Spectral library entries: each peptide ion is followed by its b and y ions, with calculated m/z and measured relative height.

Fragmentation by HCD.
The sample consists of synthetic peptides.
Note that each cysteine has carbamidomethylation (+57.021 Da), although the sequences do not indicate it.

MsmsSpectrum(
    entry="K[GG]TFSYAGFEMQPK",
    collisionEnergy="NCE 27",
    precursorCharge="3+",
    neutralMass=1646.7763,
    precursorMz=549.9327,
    peak_mz=[147.113, 244.166, 344.193, 372.224, 390.191, 406.701, 418.702, 435.211, 454.221, 491.261, 503.265, 578.293, 632.307, 741.357, 779.376, 812.394, 836.397, 869.415, 907.434, 1016.484, 1070.498, 1145.526],
    int=[10, 50, 3, 8, 21, 4, 5, 3, 3, 5, 53, 31, 100, 72, 29, 23, 92, 57, 19, 5, 4, 4],
    ion=["y1", "y2", "b2", "y3", "y6²⁺", "b6²⁺", "y7²⁺", "b7²⁺", "y8²⁺", "b3", "y4", "b4", "y5", "b5", "y6", "b6", "y7", "b7", "y8", "b8", "y9", "b9"]
)

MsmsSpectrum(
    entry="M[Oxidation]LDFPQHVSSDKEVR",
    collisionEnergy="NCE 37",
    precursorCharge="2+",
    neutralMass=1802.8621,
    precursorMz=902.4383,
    peak_mz=[175.119, 261.127, 274.187, 376.154, 403.230, 523.222, 528.775, 531.325, 641.331, 646.352, 714.865, 733.384, 820.416, 919.484, 1056.543, 1184.602, 1281.655, 1428.723, 1543.750],
    int=[31, 59, 59, 54, 8, 11, 17, 80, 45, 5, 28, 16, 88, 78, 66, 16, 100, 12, 9],
    ion=["y1", "b2", "y2", "b3", "y3", "b4", "y9²⁺", "y4", "y11²⁺", "y5", "y12²⁺", "y6", "y7", "y8", "y9", "y10", "y11", "y12", "y13"]
)

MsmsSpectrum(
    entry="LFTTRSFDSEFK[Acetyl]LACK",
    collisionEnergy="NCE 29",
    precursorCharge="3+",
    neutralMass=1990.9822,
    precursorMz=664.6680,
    peak_mz=[147.113, 261.160, 307.143, 331.189, 378.181, 404.723, 491.265, 661.370, 706.388, 765.375, 808.439, 815.898, 853.457, 866.422, 937.481, 939.956, 968.484, 1024.513, 1055.516, 1139.540, 1184.558, 1331.627, 1501.732],
    int=[11, 17, 21, 2, 23, 6, 22, 20, 1, 1, 21, 10, 3, 100, 4, 29, 8, 8, 5, 3, 8, 3, 1],
    ion=["y1", "b2", "y2", "y5²⁺", "y3", "y6²⁺", "y4", "y5", "b6", "y12²⁺", "y6", "y13²⁺", "b7", "y14²⁺", "y7", "y15²⁺", "b8", "y8", "b9", "y9", "b10", "b11", "b12"]
)

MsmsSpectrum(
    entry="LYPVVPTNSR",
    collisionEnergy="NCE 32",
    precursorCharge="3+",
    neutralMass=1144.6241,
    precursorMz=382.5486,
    peak_mz=[175.119, 262.151, 277.155, 374.207, 376.194, 477.242, 574.294, 673.363, 772.431],
    int=[77, 46, 62, 15, 38, 23, 100, 46, 23],
    ion=["y1", "y2", "b2", "b3", "y3", "y4", "y5", "y6", "y7"]
)

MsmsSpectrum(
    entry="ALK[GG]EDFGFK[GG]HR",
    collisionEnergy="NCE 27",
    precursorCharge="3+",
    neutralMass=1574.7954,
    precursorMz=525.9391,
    peak_mz=[156.593, 175.119, 185.128, 277.662, 312.178, 351.196, 379.706, 427.266, 453.241, 510.754, 554.316, 556.309, 575.275, 671.336, 696.344, 701.384, 752.886, 758.406, 818.404, 875.426, 905.474, 1020.501, 1149.544],
    int=[2, 6, 12, 3, 10, 6, 7, 14, 28, 8, 10, 1, 38, 6, 100, 7, 9, 11, 2, 3, 6, 7, 2],
    ion=["y2²⁺", "y1", "b2", "y3²⁺", "y2", "y4²⁺", "y5²⁺", "b3", "y6²⁺", "y7²⁺", "y3", "b4", "y8²⁺", "b5", "y9²⁺", "y4", "y10²⁺", "y5", "b6", "b7", "y6", "y7", "y8"]
)

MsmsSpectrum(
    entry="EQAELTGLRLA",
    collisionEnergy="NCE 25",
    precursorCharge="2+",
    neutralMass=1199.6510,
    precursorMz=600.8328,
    peak_mz=[203.139, 258.108, 329.146, 359.240, 436.764, 458.188, 499.767, 529.346, 536.311, 556.309, 571.272, 630.393, 672.320, 729.341, 743.477, 842.425, 872.520, 943.557, 998.527],
    int=[10, 27, 8, 19, 1, 9, 5, 65, 2, 4, 7, 100, 3, 1, 65, 1, 38, 73, 4],
    ion=["y2", "b2", "b3", "y3", "y8²⁺", "b4", "b9²⁺", "y5", "y10²⁺", "b10²⁺", "b5", "y6", "b6", "b7", "y7", "b8", "y8", "y9", "b9"]
)

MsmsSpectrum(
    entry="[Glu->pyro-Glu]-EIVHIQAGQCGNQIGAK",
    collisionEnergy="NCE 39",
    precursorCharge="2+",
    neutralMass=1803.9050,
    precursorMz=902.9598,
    peak_mz=[147.113, 218.150, 225.123, 275.171, 388.255, 415.730, 461.251, 516.314, 559.774, 574.335, 630.357, 687.378, 702.393, 773.430, 830.452, 958.510, 1032.489, 1103.526, 1118.541, 1175.563, 1231.585, 1289.606, 1344.669, 1417.664],
    int=[17, 9, 2, 30, 14, 1, 100, 2, 1, 24, 2, 5, 27, 15, 7, 9, 3, 4, 3, 2, 2, 5, 2, 2],
    ion=["y1", "y2", "b2", "y3", "y4", "b8²⁺", "b4", "y5", "b10²⁺", "b5", "y6", "y7", "b6", "b7", "b8", "b9", "y10", "y11", "b10", "b11", "y12", "b12", "y13", "b13"]
)

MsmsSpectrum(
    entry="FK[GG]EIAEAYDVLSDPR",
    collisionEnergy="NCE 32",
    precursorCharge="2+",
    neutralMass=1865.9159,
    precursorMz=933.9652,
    peak_mz=[175.119, 272.172, 390.214, 519.256, 587.315, 632.340, 686.383, 703.377, 801.410, 832.420, 964.473, 1035.510, 1164.553, 1181.547, 1235.590, 1348.674, 1477.717],
    int=[6, 100, 7, 14, 4, 5, 7, 4, 4, 2, 6, 8, 12, 2, 20, 11, 15],
    ion=["y1", "y2", "b2", "b3", "y5", "b4", "y6", "b5", "y7", "b6", "y8", "y9", "y10", "b9", "y11", "y12", "y13"]
)

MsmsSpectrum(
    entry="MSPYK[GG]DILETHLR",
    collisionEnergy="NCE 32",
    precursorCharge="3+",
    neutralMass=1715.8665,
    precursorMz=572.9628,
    peak_mz=[175.119, 213.135, 219.080, 263.658, 288.203, 328.180, 384.722, 425.262, 441.264, 526.310, 619.846, 655.352, 701.378, 749.904, 768.436, 793.420, 836.361, 881.520, 949.445, 996.547, 1238.685, 1401.749],
    int=[21, 5, 33, 14, 16, 4, 12, 26, 7, 59, 24, 83, 27, 100, 57, 18, 6, 19, 7, 36, 13, 4],
    ion=["y1", "y3²⁺", "b2", "y4²⁺", "y2", "y5²⁺", "y6²⁺", "y3", "y7²⁺", "y4", "y9²⁺", "y5", "y10²⁺", "y11²⁺", "y6", "y12²⁺", "b6", "y7", "b7", "y8", "y9", "y10"]
)

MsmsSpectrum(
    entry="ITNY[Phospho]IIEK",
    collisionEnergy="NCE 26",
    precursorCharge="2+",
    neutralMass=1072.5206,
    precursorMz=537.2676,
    peak_mz=[147.113, 215.139, 276.155, 389.239, 430.202, 480.726, 502.324, 572.212, 685.296, 745.353, 798.380, 859.396, 927.422, 960.444],
    int=[10, 32, 8, 7, 4, 35, 7, 8, 7, 13, 2, 100, 1, 88],
    ion=["y1", "b2", "y2", "y3", "y6²⁺", "y7²⁺", "y4", "b4", "b5", "y5", "b6", "y6", "b7", "y7"]
)